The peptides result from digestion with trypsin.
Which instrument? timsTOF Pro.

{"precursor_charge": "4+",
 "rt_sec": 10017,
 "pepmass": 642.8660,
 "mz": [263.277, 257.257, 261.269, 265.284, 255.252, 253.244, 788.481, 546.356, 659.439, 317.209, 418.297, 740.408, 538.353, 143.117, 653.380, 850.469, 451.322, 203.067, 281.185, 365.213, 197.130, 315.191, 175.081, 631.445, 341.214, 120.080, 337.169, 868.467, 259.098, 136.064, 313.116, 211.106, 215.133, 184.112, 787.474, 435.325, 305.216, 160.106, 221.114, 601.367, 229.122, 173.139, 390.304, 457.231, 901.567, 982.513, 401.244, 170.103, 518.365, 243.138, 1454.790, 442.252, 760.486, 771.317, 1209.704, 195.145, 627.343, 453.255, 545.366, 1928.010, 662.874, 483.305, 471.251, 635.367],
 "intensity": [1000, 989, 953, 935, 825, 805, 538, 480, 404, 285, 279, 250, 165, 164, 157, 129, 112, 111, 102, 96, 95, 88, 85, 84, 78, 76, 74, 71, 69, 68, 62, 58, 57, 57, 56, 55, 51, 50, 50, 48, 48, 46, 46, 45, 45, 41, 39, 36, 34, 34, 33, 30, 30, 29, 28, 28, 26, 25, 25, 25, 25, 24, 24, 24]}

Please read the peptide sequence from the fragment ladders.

In neutral form, the 4+ precursor at m/z 642.8660 has a mass of 2567.435 Da.

We read the y series from the C-terminus, starting from water plus a proton (19.018):
y1 451.322: +432.304 = K(+304.21)
y2 538.353: +87.031 = S
y3 653.380: +115.027 = D
y4 740.408: +87.028 = S
y5 868.467: +128.059 = Q
y6 982.513: +114.046 = N
Last y -> MH+ (whole peptide): 1585.93 = an unassigned stretch

From the N-terminus, the b series, with one proton (1.007) as its origin:
b1 418.297: +417.290 = L/I with the terminal +304.21
b2 546.356: +128.059 = Q
b3 659.439: +113.083 = L/I
b4 788.481: +129.042 = E
b5 901.567: +113.086 = L/I

Between the cleavages of b 901.567 and y 982.513, by the precursor mass: 685.37 = an unassigned stretch

These steps get as far as (+304.21)-LQLEL<685.37>NQSDSK(+304.21), leaving the gaps open. Mass does not tell L from I, so L stands for either.

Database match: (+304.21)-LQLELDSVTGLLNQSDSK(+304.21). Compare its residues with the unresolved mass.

685.37 Da is DSVTGLL, whose residues add up to 685.365.
Whole peptide: calculated 2567.430 Da, measured 2567.435.

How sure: 0.99
Fragment matches:
305.22	whole tag
390.30	a1
418.30	b1
451.32	y1
518.37	a2
538.35	y2
546.36	b2
631.45	a3
635.37	y3-H2O
653.38	y3
659.44	b3
740.41	y4
760.49	a4
788.48	b4
868.47	y5
901.57	b5
982.51	y6